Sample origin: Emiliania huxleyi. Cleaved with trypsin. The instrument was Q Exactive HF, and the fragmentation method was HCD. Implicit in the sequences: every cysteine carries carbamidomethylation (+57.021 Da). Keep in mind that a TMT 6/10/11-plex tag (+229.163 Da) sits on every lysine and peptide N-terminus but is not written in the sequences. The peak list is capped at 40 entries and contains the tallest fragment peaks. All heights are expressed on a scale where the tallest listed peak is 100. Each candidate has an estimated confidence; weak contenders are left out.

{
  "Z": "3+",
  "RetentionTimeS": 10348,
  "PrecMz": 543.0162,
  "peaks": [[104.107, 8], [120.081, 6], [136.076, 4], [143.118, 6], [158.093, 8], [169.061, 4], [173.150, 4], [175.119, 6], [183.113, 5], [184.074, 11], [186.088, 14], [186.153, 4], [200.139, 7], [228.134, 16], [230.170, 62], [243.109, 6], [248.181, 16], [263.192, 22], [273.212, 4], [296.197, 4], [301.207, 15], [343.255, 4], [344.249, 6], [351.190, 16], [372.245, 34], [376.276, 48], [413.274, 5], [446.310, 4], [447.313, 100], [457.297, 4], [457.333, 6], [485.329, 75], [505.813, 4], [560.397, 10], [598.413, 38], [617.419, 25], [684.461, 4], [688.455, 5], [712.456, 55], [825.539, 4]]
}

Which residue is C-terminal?
Lysine, written K.

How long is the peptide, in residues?
Residues: 12.

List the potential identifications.
AALLNINAGIAK
Chance of being right: 0.99

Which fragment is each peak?
158.093 internal-NA-CO
186.088 internal-NA
200.139 internal-LN-CO
228.134 internal-LN
230.170 whole tag
243.109 internal-NAG
273.212 a1
301.207 b1
344.249 a2
372.245 b2
376.276 y1
447.313 y2
457.333 a3
485.329 b3
560.397 y3
598.413 b4
617.419 y4
684.461 a5
688.455 y5
712.456 b5
825.539 b6

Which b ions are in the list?
b1, b2, b3, b4, b5 and b6.